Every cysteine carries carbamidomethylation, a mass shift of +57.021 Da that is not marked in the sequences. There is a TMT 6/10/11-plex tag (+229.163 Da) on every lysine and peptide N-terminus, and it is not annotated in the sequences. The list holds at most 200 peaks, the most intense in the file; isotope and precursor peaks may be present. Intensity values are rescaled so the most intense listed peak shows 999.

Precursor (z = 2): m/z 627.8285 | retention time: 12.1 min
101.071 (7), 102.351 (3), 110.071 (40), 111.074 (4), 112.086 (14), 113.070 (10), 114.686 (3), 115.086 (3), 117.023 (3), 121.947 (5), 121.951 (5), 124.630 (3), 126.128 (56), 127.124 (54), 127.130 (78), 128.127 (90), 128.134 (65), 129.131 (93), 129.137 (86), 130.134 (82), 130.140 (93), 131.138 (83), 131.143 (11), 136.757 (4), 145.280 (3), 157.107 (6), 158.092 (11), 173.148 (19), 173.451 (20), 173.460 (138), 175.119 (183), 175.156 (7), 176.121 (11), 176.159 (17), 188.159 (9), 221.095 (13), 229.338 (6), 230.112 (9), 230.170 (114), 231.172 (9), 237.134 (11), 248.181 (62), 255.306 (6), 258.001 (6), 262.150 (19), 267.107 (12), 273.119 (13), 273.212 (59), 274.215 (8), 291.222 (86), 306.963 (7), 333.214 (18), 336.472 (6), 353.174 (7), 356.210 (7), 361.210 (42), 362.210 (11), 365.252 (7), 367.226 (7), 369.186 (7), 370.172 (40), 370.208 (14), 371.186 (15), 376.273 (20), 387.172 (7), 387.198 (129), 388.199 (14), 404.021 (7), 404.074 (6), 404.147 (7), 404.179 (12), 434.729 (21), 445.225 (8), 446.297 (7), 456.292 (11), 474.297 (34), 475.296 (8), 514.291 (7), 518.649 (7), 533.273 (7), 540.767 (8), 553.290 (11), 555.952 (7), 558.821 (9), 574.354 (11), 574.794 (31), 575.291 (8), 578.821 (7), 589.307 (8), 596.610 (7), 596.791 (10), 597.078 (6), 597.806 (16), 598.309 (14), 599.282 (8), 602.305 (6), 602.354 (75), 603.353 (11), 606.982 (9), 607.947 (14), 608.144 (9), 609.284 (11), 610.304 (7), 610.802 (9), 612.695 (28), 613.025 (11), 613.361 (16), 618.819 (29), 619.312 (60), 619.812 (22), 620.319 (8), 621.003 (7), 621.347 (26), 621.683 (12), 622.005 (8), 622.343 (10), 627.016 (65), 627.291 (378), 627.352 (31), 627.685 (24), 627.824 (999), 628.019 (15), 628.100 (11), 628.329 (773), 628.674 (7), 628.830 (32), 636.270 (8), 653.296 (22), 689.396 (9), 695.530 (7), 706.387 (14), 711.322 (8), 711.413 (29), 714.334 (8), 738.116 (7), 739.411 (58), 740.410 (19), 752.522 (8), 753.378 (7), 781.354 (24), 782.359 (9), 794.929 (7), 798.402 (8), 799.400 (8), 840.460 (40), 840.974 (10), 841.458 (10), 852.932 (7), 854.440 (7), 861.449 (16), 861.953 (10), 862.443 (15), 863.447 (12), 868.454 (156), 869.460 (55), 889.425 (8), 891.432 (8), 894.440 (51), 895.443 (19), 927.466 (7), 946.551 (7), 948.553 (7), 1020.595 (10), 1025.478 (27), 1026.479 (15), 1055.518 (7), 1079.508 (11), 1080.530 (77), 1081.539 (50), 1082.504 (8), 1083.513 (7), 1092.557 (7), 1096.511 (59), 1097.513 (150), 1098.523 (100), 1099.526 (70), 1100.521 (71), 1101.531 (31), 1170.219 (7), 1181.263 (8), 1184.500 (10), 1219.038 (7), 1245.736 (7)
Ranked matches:
- MLQHEPDR [firm]
Mods: only the fixed ones
Explained intensity: 64%
Bond coverage: 6 of 7
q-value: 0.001
Order not fixed by the main ion series: P6-D7
Assignments: 101.07 = Q immonium, 110.07 = H immonium, 111.07 = H immonium isotope, 112.09 = R-NH3 immonium, 126.13 = reporter, 127.12 = reporter, 127.13 = reporter, 128.13 = reporter, 128.13 = reporter, 129.13 = reporter, 129.14 = reporter, 130.13 = reporter, 130.14 = reporter, 131.14 = reporter, 131.14 = reporter, 157.11 = y1-H2O, 158.09 = y1-NH3, 175.12 = y1, 176.12 = y1 isotope, 230.17 = intact tag, 231.17 = intact tag isotope, 267.11 = int HE, 273.12 = y2-NH3, 333.21 = a1, 361.21 = b1, 362.21 = b1 isotope, 369.19 = y3-H2O, 370.17 = y3-NH3, 370.21 = b4++, 387.20 = y3, 388.20 = y3 isotope, 434.73 = b5++, 446.30 = a2, 474.30 = b2, 475.30 = b2 isotope, 540.77 = b7++, 574.35 = a3, 602.35 = b3, 603.35 = b3 isotope, 618.82 = p-H2O++, 619.31 = p-NH3++, 619.81 = p-NH3++ isotope, 620.32 = p-NH3++ 2nd isotope, 627.82 = p++, 628.33 = p++ isotope, 628.83 = p++ 2nd isotope, 636.27 = y5-NH3, 653.30 = y5, 711.41 = a4, 739.41 = b4, 740.41 = b4 isotope, 781.35 = y6, 782.36 = y6 isotope, 840.46 = a5, 841.46 = a5 isotope, 868.45 = b5, 869.46 = b5 isotope, 894.44 = y7, 895.44 = y7 isotope, 1080.53 = b7, 1081.54 = b7 isotope

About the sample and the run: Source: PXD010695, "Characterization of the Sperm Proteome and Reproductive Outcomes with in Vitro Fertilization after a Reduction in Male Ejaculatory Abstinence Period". The analysed material came from Homo sapiens. The sample: material: sperm from semen; clinical group: normal. The proteins were cleaved with trypsin. Tandem mass spectra were obtained on Orbitrap Fusion by means of HCD fragmentation.